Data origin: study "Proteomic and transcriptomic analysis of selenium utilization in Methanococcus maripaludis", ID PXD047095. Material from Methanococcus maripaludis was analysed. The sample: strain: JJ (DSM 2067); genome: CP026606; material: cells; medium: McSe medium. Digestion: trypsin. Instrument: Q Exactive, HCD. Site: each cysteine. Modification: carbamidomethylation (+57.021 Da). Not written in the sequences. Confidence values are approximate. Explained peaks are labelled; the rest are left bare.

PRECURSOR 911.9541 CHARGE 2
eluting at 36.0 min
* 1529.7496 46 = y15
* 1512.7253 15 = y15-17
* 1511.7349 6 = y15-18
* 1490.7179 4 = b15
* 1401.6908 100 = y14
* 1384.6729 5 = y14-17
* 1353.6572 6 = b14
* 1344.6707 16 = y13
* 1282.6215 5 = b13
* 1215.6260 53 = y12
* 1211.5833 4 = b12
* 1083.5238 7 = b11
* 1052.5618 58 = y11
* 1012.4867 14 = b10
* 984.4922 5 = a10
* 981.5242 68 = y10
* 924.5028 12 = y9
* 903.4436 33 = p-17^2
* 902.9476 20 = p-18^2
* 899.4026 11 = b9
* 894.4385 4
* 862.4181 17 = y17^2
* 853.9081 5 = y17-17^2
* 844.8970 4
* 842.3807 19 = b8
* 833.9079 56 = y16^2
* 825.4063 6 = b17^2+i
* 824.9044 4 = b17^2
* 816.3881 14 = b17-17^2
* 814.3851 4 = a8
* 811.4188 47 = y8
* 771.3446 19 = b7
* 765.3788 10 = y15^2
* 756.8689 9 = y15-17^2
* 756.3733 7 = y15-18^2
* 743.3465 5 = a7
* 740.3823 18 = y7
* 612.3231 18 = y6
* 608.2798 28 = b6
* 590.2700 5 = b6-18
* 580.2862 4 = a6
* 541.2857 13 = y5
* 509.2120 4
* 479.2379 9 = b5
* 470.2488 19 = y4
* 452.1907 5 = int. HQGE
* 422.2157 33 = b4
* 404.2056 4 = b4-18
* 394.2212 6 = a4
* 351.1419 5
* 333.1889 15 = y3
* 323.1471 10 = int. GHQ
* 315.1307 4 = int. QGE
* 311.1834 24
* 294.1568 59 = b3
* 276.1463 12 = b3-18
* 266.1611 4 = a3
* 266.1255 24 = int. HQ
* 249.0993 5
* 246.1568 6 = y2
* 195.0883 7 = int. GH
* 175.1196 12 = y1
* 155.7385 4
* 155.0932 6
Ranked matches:
* VGHQGEYAGIAQAAHSAR | 99%
Monoisotopic mass: 1821.8870 Da
Error: +3.6 ppm
Explained intensity: 95%
Bond coverage: 17 of 17
Order taken from the database: none